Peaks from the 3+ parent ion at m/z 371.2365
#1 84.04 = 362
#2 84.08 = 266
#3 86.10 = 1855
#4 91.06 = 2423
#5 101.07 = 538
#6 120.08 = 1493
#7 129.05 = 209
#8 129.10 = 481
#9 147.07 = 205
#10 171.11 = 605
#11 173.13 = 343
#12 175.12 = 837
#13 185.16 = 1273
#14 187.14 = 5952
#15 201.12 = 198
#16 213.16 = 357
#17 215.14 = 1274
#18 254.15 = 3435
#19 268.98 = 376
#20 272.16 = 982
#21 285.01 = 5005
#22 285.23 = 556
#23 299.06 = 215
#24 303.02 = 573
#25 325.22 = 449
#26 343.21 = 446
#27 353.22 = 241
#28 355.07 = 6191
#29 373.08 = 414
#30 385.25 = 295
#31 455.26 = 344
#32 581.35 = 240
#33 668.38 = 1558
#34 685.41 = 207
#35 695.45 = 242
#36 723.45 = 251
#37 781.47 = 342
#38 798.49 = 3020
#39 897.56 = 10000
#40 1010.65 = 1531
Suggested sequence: TLVLSGRPLR (very strong)
PTMs: none
Error: +0.3 ppm
Intensity explained: 53%
Bonds covered: 6 of 9
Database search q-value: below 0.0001
Precursor neutral mass: 1110.688 Da
Marked peaks:
immonium L/I: 86.10
internal-LS-CO: 173.13
y1: 175.12
internal-LV-CO: 185.16
a2: 187.14
internal-LS: 201.12
internal-LV: 213.16
b2: 215.14
y6 2+: 343.21
y3: 385.25
y5-NH3: 581.35
y6-NH3: 668.38
y6: 685.41
y7-NH3: 781.47
y7: 798.49
y8: 897.56
y9: 1010.65

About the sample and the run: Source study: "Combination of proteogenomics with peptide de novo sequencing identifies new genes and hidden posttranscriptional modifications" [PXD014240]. Sampled organism(s): Sordaria macrospora. Experimental condition: strain: R19027 (wild type); genotype: wild type; genome: PRJNA391581; material: mycelium; time: 7 days; medium: BMM liquid medium; method: trypsin digestion, pH 8. Protein digestion was performed with trypsin.